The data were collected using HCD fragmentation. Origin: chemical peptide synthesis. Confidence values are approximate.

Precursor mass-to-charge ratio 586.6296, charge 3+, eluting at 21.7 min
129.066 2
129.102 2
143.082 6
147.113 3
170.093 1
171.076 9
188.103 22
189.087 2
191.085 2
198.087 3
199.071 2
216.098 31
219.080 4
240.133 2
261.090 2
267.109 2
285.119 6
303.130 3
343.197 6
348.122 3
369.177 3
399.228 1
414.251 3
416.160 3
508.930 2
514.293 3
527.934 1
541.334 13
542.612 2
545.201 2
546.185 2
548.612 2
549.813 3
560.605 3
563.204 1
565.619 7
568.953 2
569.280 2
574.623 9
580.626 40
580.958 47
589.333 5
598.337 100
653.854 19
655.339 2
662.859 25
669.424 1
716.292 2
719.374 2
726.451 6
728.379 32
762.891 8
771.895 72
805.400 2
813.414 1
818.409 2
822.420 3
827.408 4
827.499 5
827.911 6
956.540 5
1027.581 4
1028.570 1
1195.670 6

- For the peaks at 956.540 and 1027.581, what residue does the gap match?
  For a gap of 71.041, the match is alanine (A), with residue mass 71.037.

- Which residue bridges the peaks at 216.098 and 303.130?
  They sit 87.032 apart, and that matches serine (S) (residue mass 87.032).

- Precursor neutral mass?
  Mass (neutral) 1756.867 Da, computed as (m/z − 1.00728) × 3.

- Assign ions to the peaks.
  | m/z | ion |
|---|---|
| 147.113 | y1 |
| 541.334 | y5 |
| 669.424 | y6 |
| 726.451 | y7 |
| 827.499 | y8 |
| 414.251 | y8++ |
| 956.540 | y9 |
| 1027.581 | y10 |
| 514.293 | y10++ |
| 549.813 | y11++ |
| 1195.670 | y12 |
| 598.337 | y12++ |
| 662.859 | y13++ |
| 728.379 | y14++ |
| 771.895 | y15++ |
| 822.420 | y16++ |
| 548.612 | y16+++ |
| 216.098 | b2 |
| 303.130 | b3 |
| 129.102 | y1-H2O |
| 589.333 | y12-H2O++ |
| 653.854 | y13-H2O++ |
| 719.374 | y14-H2O++ |
| 762.891 | y15-H2O++ |
| 813.414 | y16-H2O++ |
| 198.087 | b2-H2O |
| 199.071 | b2-NH3 |
| 285.119 | b3-H2O |
| 416.160 | b4-H2O |
| 545.201 | b5-H2O |
| 546.185 | b5-NH3 |
| 188.103 | a2 |
| 580.626 | p-H2O+++ |
| 580.958 | p-NH3+++ |
| 143.082 | AA internal |
| 171.076 | TS-H2O internal |
| 189.087 | TS internal |
| 191.085 | SM-CO internal |
| 219.080 | SM internal |
| 240.133 | PAA internal |
| 261.090 | ME internal |
| 348.122 | SME internal |
| 369.177 | EPAA internal |

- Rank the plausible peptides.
  NTSMEPAAETGKPPTVK (confidence 0.99)